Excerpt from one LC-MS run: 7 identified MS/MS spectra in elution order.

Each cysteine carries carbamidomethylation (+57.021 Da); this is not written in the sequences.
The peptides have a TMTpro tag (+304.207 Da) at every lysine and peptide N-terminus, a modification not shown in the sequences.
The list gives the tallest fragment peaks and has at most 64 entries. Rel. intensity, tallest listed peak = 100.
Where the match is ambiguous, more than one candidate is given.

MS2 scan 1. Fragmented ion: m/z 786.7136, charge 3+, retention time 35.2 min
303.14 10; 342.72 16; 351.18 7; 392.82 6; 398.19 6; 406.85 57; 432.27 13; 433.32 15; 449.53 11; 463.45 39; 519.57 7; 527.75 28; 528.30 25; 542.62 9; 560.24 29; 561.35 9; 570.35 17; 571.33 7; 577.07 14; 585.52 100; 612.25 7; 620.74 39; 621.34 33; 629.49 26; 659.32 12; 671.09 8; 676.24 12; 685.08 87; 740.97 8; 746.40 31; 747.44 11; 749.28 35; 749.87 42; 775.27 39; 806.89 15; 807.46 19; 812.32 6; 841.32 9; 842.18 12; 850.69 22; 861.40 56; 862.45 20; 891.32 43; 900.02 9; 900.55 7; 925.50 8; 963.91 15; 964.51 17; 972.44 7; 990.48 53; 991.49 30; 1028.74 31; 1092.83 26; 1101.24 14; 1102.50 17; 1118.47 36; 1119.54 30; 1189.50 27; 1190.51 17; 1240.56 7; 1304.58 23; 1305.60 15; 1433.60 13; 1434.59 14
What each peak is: [(303.14, "y3"), (342.72, "b3++"), (406.85, "b4++"), (432.27, "y4"), (433.32, "b1"), (463.45, "b5++"), (527.75, "b6++"), (560.24, "y5"), (561.35, "y5 13C"), (570.35, "b2"), (571.33, "b2 13C"), (585.52, "b7++"), (620.74, "b8++"), (659.32, "y6"), (685.08, "b9++"), (746.40, "y7"), (747.44, "y7 13C"), (749.28, "b10++"), (806.89, "b11++"), (812.32, "b4"), (850.69, "b12++"), (861.40, "y8"), (862.45, "y8 13C"), (900.02, "b13++"), (925.50, "b5"), (963.91, "b14++ or y17++"), (972.44, "y9-H2O"), (990.48, "y9"), (991.49, "y9 13C"), (1028.74, "b15++"), (1092.83, "b17++"), (1118.47, "y10"), (1119.54, "y10 13C"), (1189.50, "y11"), (1190.51, "y11 13C"), (1240.56, "b8"), (1304.58, "y12"), (1305.60, "y12 13C"), (1433.60, "y13"), (1434.59, "y13 13C")]
Suggested sequence: QHNQLEDAQEDSVQEGAR (99%)
Modified residues: only the fixed ones
Elemental formula: C89[13C]7H153N29[15N]2O38
Monoisotopic mass: 2357.1168 Da
Protein match: Rootletin (Crocc, Q8CJ40)
Order not shown by the fragments: G16-A17

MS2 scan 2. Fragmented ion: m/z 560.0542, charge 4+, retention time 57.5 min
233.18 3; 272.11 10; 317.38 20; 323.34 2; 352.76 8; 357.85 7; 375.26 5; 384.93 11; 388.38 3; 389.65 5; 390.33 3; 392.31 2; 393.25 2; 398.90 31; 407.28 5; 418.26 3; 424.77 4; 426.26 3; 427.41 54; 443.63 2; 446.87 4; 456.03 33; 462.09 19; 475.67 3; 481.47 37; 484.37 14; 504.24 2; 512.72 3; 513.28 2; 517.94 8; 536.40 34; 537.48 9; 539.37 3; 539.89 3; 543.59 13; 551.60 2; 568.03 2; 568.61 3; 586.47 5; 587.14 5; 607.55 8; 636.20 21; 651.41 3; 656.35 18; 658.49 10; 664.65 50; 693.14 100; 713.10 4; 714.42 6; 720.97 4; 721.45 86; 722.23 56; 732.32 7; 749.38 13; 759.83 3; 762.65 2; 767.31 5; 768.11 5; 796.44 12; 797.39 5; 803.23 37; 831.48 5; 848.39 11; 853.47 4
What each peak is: [(272.11, "y2"), (317.38, "b4++"), (392.31, "b1"), (398.90, "b5++"), (427.41, "b6++"), (462.09, "y5++"), (481.47, "y11+++"), (484.37, "b8++"), (536.40, "b3"), (537.48, "b3 13C"), (543.59, "y6++"), (636.20, "y8++"), (658.49, "b11++"), (664.65, "y9++"), (693.14, "y10++"), (721.45, "y11++"), (796.44, "b5"), (797.39, "b5 13C"), (803.23, "y12++"), (853.47, "b6")]
Suggested sequence: SSGPYGGGGQYFAKPR (99%)
Modified residues: only the fixed ones
Elemental formula: C89[13C]14H155N23[15N]4O28
Monoisotopic mass: 2236.1886 Da
Protein match: Heterogeneous nuclear ribonucleoprotein A1 (Hnrnpa1, P49312)
Order not shown by the fragments: S2-G3, G9-Q10, F12-K14, P15-R16

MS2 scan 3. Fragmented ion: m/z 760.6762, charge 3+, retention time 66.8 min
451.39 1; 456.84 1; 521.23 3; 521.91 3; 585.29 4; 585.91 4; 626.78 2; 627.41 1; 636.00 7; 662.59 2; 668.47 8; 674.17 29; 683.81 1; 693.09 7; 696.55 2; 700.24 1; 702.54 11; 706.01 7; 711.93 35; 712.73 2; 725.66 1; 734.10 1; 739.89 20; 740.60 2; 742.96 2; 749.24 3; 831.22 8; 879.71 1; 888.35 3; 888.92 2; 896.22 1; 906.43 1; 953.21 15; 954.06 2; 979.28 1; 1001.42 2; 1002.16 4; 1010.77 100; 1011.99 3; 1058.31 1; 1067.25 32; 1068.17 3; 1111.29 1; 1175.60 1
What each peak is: [(521.23, "b6++"), (585.29, "b7++"), (626.78, "b8-H2O++"), (636.00, "b8++"), (693.09, "b9++"), (749.24, "y6"), (831.22, "b11++"), (888.35, "b12++"), (953.21, "b13++"), (1010.77, "b14++"), (1067.25, "b15++")]
Suggested sequence: EIHDLEQTNM(ox)EDEDIE (99%)
Modified residues: oxidation on M10
Elemental formula: C87[13C]7H147N21[15N]2O40S
Monoisotopic mass: 2279.0072 Da
Protein match: Phosducin (Pdc, Q9QW08)
Order not shown by the fragments: E1-E6

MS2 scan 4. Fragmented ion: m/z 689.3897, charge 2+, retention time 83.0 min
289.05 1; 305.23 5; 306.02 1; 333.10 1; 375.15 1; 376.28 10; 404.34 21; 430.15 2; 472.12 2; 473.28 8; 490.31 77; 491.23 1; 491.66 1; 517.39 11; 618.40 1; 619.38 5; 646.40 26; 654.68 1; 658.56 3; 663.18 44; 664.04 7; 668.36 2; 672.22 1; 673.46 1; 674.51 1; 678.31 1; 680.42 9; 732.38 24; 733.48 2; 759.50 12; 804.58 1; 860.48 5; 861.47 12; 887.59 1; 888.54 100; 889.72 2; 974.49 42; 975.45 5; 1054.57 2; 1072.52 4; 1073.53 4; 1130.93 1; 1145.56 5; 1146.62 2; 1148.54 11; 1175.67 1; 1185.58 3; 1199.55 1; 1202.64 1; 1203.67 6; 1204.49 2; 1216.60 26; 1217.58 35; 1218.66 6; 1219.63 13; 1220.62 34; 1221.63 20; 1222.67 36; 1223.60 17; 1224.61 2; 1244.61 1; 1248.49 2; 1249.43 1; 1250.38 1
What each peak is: [(376.28, "a1"), (404.34, "b1"), (473.28, "y4-NH3"), (490.31, "y4"), (491.23, "y4 13C"), (517.39, "b2"), (619.38, "y5"), (646.40, "b3"), (680.42, "precursor-H2O++"), (732.38, "y6"), (733.48, "y6 13C"), (759.50, "b4"), (860.48, "a5"), (861.47, "y7"), (888.54, "b5"), (889.72, "b5 13C"), (974.49, "y8"), (975.45, "y8 13C"), (1072.52, "b7"), (1185.58, "b8-H2O"), (1203.67, "b8"), (1204.49, "b8 13C")]
Suggested sequence: VLELEPSMR (99%)
Modified residues: only the fixed ones
Elemental formula: C54[13C]7H105N13[15N]2O18S
Monoisotopic mass: 1376.7658 Da
Protein match: Aryl-hydrocarbon-interacting protein-like 1 (Aipl1, Q924K1)
Order not shown by the fragments: P6-S7

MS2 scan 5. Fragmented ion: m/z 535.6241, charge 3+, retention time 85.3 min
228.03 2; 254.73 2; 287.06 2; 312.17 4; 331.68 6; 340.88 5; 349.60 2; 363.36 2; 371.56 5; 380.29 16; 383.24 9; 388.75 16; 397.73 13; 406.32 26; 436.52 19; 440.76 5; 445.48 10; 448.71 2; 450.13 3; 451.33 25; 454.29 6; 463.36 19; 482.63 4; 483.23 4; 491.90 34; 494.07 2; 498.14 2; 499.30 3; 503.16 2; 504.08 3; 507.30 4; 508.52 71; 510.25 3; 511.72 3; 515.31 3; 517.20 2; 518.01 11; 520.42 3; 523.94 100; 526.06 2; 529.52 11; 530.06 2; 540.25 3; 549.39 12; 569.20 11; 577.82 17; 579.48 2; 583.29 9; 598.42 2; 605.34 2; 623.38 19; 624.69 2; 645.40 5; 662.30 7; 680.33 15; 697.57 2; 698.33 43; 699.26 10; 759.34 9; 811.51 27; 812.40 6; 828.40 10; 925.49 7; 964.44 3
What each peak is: [(254.73, "y2++"), (340.88, "y4++"), (388.75, "y5-H2O++"), (397.73, "y5++"), (406.32, "b4++"), (445.48, "y6-H2O++"), (451.33, "y1"), (463.36, "b5++"), (491.90, "b6++"), (508.52, "y2"), (511.72, "y7++"), (549.39, "b7++"), (577.82, "b8++"), (583.29, "b2"), (605.34, "y3-H2O"), (623.38, "y3"), (680.33, "y4 or b3-H2O"), (698.33, "b3"), (699.26, "b3 13C"), (811.51, "b4"), (812.40, "b4 13C"), (925.49, "b5")]
Suggested sequence: MFDLNGDGK (99%)
Modified residues: only the fixed ones
Elemental formula: C58[13C]14H115N13[15N]4O21S
Monoisotopic mass: 1603.8525 Da
Protein match: Calretinin (Calb2, Q08331)
Order not shown by the fragments: M1-F2

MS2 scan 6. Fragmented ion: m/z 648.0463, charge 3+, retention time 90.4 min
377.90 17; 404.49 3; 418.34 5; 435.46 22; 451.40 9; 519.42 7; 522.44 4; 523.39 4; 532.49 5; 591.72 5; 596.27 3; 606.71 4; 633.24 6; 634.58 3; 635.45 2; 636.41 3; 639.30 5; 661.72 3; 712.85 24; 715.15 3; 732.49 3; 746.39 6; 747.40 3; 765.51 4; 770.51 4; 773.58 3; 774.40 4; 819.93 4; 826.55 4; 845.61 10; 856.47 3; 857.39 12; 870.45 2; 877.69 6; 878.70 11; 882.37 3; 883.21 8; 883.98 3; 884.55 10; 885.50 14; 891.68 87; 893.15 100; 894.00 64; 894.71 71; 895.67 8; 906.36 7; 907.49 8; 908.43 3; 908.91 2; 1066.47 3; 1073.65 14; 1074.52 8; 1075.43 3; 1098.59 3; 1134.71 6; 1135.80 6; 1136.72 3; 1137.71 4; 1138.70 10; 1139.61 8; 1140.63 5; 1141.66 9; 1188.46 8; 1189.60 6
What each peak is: [(377.90, "y3++"), (435.46, "y4++"), (519.42, "b2"), (633.24, "b3"), (712.85, "y9++"), (746.39, "b4"), (747.40, "b4 13C"), (845.61, "b5"), (884.55, "b10++"), (1073.65, "b7"), (1074.52, "b7 13C")]
Suggested sequence: VDNLVLDDFKR (90%)
Modified residues: only the fixed ones
Elemental formula: C75[13C]14H146N18[15N]4O25
Monoisotopic mass: 1941.1181 Da
Protein match: Zinc finger protein castor homolog 1 (Casz1, Q9CWL2)
Order not shown by the fragments: V1-D2, L6-D7, F9-K10

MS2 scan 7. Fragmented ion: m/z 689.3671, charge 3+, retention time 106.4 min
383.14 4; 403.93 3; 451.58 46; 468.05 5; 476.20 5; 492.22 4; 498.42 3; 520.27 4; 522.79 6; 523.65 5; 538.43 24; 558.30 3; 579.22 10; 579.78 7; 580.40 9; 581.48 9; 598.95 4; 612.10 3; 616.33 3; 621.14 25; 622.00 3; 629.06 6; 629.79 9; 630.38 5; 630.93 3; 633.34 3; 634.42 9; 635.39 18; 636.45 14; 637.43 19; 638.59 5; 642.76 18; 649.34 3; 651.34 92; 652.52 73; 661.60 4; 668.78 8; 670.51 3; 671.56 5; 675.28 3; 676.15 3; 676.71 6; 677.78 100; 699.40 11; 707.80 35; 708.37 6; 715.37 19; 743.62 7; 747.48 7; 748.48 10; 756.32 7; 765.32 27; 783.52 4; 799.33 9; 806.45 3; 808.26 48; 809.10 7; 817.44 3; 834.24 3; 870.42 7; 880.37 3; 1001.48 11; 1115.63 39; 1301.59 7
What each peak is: [(451.58, "y1"), (538.43, "y2"), (598.95, "y7++"), (634.42, "y3-H2O"), (635.39, "y3-NH3"), (642.76, "y8++ or b8-H2O++"), (651.34, "b8++"), (707.80, "b9++"), (743.62, "y10++"), (747.48, "y4-H2O"), (748.48, "y4-NH3"), (783.52, "b4"), (808.26, "b11++"), (870.42, "b5"), (1001.48, "b6"), (1115.63, "b7"), (1301.59, "b8")]
Suggested sequence: YISDSMNWLNSK (99%)
Modified residues: only the fixed ones
Elemental formula: C80[13C]14H146N18[15N]4O27S
Monoisotopic mass: 2065.0800 Da
Protein match: Heat shock 70 kDa protein 4L (Hspa4l, P48722)
Order not shown by the fragments: Y1-I2, S3-D4

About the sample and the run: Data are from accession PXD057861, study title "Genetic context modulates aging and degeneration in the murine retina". The biological material was derived from Mus musculus. The sample: material: retina; mixed conditions: nine mouse strains at 4, 12 and 18 months, both sexes, plus pooled carrier channel. enzyme=trypsin. Fragmentation was carried out by CID, with Orbitrap Eclipse as the instrument. MS2 resolution: low (0.5 m/z tolerance).